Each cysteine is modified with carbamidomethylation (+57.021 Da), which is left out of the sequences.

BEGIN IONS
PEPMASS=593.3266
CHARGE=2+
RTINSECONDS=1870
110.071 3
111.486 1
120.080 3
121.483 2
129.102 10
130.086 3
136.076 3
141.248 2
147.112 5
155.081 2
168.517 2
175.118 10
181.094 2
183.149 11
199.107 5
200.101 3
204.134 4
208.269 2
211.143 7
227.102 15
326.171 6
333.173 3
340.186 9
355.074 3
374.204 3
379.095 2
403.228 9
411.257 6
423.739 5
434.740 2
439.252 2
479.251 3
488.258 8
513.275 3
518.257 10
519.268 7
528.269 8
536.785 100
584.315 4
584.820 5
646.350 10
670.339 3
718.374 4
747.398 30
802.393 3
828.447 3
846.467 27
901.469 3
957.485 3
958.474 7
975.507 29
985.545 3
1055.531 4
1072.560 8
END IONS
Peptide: LPEVTKDVER
Confidence: 0.99
Other possibilities: none
Molecular formula: C51H88N14O18
Calculated mass: 1184.6401 Da
Explained intensity: 80%
From protein: Serpin H1 (SERPINH1, P50454)
Location: 185-194
Neutral mass: 1184.639 Da
Identified fragments: 175.118 y1, 183.149 a2, 199.107 internal-PE-CO, 211.143 b2, 227.102 internal-PE, 326.171 internal-PEV, 340.186 b3, 374.204 y6 2+, 403.228 y3, 411.257 a4, 423.739 y7 2+, 439.252 b4, 479.251 y8-H2O 2+, 488.258 y8 2+, 518.257 y4, 528.269 y9-NH3 2+, 536.785 y9 2+, 584.315 parent-H2O 2+, 584.820 parent-NH3 2+, 646.350 y5, 670.339 internal-PEVTKD, 747.398 y6, 828.447 y7-H2O, 846.467 y7, 958.474 y8-NH3, 975.507 y8, 1055.531 y9-NH3, 1072.560 y9

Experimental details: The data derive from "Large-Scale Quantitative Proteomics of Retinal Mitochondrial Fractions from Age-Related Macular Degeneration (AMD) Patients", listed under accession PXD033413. In terms of species, the sample is from Homo sapiens. Peptides were produced with trypsin as the protease. Run on Orbitrap Fusion Lumos.